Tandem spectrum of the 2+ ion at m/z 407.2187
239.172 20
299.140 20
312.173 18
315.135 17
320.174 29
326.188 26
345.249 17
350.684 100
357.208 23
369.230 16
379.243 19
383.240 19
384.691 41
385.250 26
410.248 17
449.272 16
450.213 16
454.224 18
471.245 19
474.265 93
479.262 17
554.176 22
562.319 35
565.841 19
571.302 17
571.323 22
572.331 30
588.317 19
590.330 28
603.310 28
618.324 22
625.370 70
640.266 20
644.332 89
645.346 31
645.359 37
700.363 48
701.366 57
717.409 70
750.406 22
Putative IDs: {"GMDLLHK": "60%"}
Measured neutral mass: 812.423 Da
What each peak is: 379.243 -> y3-H2O+; 625.370 -> y5+

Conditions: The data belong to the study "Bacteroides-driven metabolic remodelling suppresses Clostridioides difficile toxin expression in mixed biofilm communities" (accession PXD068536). Organism: Phocaeicola dorei CL02T00C15. Cleavage enzyme: trypsin. Instrument: timsTOF Pro.